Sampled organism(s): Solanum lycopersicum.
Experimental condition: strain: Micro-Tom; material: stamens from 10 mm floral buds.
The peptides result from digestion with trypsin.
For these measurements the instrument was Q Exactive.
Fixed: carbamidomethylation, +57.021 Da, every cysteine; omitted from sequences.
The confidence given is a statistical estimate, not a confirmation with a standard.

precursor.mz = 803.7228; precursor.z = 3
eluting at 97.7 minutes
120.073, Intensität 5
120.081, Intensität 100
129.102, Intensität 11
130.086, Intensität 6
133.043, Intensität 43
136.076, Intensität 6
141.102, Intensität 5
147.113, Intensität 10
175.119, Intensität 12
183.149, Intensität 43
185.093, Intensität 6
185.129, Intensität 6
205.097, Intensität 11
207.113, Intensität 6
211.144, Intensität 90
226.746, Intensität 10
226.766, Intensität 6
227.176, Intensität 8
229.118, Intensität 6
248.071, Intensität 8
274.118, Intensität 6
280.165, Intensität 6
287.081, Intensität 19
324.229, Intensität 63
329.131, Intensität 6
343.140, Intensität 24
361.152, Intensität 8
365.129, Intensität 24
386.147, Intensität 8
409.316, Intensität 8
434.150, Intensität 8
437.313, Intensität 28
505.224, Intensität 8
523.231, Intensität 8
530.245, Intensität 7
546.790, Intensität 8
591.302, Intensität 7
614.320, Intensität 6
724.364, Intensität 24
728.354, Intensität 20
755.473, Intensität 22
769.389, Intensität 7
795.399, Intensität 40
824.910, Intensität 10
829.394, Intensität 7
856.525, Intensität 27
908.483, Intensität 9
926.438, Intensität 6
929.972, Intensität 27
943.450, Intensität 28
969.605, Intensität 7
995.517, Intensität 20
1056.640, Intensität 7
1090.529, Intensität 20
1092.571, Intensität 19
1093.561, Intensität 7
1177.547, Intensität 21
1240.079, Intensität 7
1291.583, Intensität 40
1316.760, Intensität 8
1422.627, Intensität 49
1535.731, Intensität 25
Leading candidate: FGCSVPLLLMNSFNTHDDTLK (confidence 99%)
Modified residues: only the fixed ones; Elemental formula: C106H165N27O33S2; Calculated mass: 2408.1505 Da; Cleavages seen: 14 of 20; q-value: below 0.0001; Source protein: UTP--glucose-1-phosphate uridylyltransferase (LOC101248935, A0A3Q7IRS4); Location: 132-152; Organism: Solanum lycopersicum; Neutral mass: 2408.147 Da; Stretches of unproven order: F1-G2, S4-V5, P6-L7, D17-L20
Fragment matches: imm F = 120.08 | y1-H2O = 129.10 | y1-NH3 = 130.09 | imm C(cam) = 133.04 | y1 = 147.11 | b2 = 205.10 | internal PLL = 324.23 | b3 = 365.13 | b4-H2O = 434.15 | internal PLLL = 437.31 | y5 = 591.30 | y6 = 728.35 | y14(2+) = 824.91 | y7 = 829.39 | y8-NH3 = 926.44 | y16(2+) = 929.97 | y8 = 943.45 | y9 = 1090.53 | y10 = 1177.55 | y11 = 1291.58 | y12 = 1422.63 | y13 = 1535.73